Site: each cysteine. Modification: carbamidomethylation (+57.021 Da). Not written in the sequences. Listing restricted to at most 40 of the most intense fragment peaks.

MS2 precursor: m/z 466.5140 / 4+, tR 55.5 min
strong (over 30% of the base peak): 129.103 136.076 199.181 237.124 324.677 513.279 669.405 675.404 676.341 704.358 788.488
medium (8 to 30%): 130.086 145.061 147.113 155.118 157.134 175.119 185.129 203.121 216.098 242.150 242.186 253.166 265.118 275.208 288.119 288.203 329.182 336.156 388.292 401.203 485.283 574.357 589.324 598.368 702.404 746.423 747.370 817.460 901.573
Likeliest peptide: IRQDYASGALLTGELKK
Confidence: high
Calculated monoisotopic mass: 1862.0262 Da | Error: +0.4 ppm | Matched intensity: 66% | Backbone bonds with an ion: 9 of 16 | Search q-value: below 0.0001 | Protein: Tryptophan--tRNA ligase, cytoplasmic (wars1, A0A8C4DBT9) | Taxon: Dicentrarchus labrax
Peak assignments:
* 129.103 = y1-H2O
* 130.086 = y1-NH3
* 136.076 = imm. Y
* 145.061 = internal SG
* 147.113 = y1
* 157.134 = internal AL-CO
* 185.129 = internal AL
* 216.098 = internal ASG
* 242.150 = internal GAL
* 242.186 = internal LK
* 253.166 = b2-NH3
* 275.208 = y2
* 288.119 = internal TGE
* 329.182 = internal SGAL
* 388.292 = y3
* 401.203 = internal LTGE
* 485.283 = a4
* 513.279 = b4
* 574.357 = y5
* 675.404 = y6
* 676.341 = b5
* 788.488 = y7
* 901.573 = y8

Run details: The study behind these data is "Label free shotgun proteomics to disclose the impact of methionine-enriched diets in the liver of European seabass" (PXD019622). Organism of origin: Dicentrarchus labrax. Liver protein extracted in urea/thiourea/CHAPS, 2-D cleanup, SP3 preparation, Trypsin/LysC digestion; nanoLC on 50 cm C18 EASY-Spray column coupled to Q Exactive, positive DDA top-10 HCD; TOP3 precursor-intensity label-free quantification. Conditions of this sample: material: liver; time: 85 days of feeding. For digestion, trypsin was used. Analysis was carried out on Q Exactive.